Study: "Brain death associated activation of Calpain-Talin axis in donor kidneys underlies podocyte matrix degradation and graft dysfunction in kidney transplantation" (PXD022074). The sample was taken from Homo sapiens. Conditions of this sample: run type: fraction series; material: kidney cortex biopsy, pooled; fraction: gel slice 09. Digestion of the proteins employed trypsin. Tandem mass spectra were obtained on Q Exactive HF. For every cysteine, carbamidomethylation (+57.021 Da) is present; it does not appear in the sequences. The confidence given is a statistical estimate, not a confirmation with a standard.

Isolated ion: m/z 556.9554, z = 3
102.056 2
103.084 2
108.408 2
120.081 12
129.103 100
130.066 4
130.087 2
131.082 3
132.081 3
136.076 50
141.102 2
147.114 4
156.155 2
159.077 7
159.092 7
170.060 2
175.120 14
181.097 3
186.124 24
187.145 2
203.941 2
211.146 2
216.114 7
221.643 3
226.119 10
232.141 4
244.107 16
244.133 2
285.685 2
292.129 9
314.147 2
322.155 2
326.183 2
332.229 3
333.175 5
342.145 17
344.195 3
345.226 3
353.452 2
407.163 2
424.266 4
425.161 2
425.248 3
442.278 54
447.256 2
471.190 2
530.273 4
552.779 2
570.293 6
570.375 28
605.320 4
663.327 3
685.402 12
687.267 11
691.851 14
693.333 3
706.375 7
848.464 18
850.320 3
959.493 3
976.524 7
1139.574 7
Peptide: TGKGWYQYDKPLGR
Conf.: confident, 99%
Mods: none
Elemental formula: C77H113N21O21
Monoisotopic mass: 1667.8420 Da
Explained intensity: 59%
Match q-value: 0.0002
Protein match: Peroxisomal bifunctional enzyme (EHHADH, Q08426)
Protein's organism: Homo sapiens
Precursor neutral mass: 1667.844 Da
Peak labels: 442.278 y4, 136.076 Imm-Y, 570.375 y5, 186.124 internal-GK, 848.464 y7, 244.107 internal-GW, 175.120 y1, 691.851 y11 2+, 685.402 y6, 292.129 internal-YQ, 159.092 Imm-W, 216.114 internal-GW-CO, 1139.574 y9, 976.524 y8, 159.077 b2, 570.293 y9 2+, 530.273 b5, 232.141 y2, 424.266 y4-H2O, 959.493 y8-NH3, 131.082 a2, 344.195 b4, 663.327 y10 2+, 221.643 y4 2+, 345.226 y3, 693.333 b6, 425.248 y4-NH3, 326.183 b4-H2O, 211.146 internal-PL, 285.685 y5 2+